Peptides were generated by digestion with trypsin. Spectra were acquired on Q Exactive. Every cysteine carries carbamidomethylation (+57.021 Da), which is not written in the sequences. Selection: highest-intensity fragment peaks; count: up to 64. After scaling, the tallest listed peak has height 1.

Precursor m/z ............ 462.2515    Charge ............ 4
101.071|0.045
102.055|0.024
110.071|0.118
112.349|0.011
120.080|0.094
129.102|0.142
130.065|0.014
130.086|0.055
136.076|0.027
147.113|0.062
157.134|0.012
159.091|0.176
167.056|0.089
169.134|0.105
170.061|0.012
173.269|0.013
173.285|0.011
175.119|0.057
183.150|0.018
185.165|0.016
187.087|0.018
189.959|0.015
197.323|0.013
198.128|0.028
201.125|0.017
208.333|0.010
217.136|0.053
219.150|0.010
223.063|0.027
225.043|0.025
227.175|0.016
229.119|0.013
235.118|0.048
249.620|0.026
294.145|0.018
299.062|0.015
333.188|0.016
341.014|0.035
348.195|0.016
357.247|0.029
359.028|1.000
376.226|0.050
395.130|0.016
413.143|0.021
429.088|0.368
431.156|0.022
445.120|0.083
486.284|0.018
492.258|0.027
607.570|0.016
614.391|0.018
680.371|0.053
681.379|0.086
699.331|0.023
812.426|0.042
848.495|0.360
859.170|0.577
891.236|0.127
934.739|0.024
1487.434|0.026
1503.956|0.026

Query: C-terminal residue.
K, lysine.

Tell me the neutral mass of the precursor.
The expression (m/z − 1.00728) × 4 evaluates to 1844.977 Da.

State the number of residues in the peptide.
The peptide has 15 residues.

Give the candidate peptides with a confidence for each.
EDWLNQLVPHKEPIK, probability 99%

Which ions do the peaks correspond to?
m/z 101.071: imm(Q)
m/z 102.055: a1
m/z 110.071: imm(H)
m/z 129.102: y1-H2O
m/z 130.086: y1-NH3
m/z 147.113: y1
m/z 159.091: imm(W)
m/z 357.247: y3
m/z 376.226: y6²⁺
m/z 413.143: b3-H2O
m/z 431.156: b3
m/z 486.284: y4
m/z 492.258: internal PHKE
m/z 614.391: y5
m/z 848.495: y7

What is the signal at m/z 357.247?
The peak at m/z 357.247 is the ion y3, which here means the last 3 residues (PIK), charge 1+.

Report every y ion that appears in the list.
y1, y3, y4, y5, y6 and y7.

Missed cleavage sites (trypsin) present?
1 (after K11).